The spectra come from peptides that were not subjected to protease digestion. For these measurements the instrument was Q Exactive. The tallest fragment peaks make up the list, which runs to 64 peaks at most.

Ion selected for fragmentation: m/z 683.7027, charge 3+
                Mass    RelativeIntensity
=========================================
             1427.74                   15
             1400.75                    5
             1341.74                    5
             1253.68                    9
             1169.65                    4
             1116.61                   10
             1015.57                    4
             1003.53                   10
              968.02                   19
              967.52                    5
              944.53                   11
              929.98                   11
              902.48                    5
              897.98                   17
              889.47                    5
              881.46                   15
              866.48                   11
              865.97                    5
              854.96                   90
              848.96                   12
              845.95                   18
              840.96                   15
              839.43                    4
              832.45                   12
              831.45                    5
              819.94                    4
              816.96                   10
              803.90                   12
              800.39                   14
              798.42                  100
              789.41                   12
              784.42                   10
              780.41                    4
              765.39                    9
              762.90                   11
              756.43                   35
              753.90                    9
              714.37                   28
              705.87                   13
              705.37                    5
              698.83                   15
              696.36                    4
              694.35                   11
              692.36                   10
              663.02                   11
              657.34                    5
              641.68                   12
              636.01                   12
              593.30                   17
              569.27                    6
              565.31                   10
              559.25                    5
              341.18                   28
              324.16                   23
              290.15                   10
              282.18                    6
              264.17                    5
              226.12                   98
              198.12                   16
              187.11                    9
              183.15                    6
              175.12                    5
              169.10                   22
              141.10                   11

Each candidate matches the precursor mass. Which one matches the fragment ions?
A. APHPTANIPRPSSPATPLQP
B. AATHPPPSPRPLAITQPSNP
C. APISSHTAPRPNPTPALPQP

Best fit: C
Matched ions (b and y): 3 for A, 1 for B and 12 for C.

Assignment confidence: 99%
Matched peaks:
141.10: a2
169.10: b2
226.12: y2-H2O
264.17: b3-H2O
282.18: b3
324.16: y3-NH3
341.18: y3
565.31: a6
593.30: b6
694.35: b7
705.37: b14-H2O²⁺
714.37: b14²⁺
753.90: b15-H2O²⁺
762.90: b15²⁺
765.39: b8
789.41: b16-H2O²⁺
798.42: b16²⁺
845.95: b17-H2O²⁺
854.96: b17²⁺
967.52: b19²⁺
1169.65: y11-H2O
1427.74: b14